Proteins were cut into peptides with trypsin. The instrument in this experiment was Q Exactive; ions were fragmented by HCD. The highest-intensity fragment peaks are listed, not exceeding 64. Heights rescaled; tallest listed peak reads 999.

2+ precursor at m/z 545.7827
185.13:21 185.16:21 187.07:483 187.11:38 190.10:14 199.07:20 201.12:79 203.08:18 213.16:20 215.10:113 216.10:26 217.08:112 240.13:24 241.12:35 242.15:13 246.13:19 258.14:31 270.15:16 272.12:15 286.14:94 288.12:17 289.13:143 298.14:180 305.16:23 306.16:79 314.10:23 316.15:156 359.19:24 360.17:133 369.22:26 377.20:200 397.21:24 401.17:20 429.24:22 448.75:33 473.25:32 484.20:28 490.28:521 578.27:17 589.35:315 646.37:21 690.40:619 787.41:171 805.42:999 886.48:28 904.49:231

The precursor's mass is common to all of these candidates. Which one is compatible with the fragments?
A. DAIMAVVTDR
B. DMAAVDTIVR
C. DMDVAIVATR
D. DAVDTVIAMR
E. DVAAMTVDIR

D, peptide DAVDTVIAMR. For the b and y ions, the match counts are 2 for A, 0 for B, 0 for C, 10 for D and 3 for E.

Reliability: 99%
Annotated peaks: 185.13 internal-IA, 185.16 internal-VI-CO, 187.07 b2, 187.11 internal-VD-CO, 199.07 internal-DT-H2O, 201.12 internal-TV, 203.08 internal-AM, 213.16 internal-VI, 215.10 internal-VD, 217.08 internal-DT, 258.14 a3, 286.14 b3, 289.13 y2-NH3, 298.14 internal-VDT-H2O, 306.16 y2, 316.15 internal-VDT, 360.17 y3-NH3, 377.20 y3, 401.17 b4, 429.24 internal-DTVI, 473.25 y4-NH3, 484.20 b5-H2O, 490.28 y4, 589.35 y5, 690.40 y6, 787.41 y7-H2O, 805.42 y7, 886.48 y8-H2O, 904.49 y8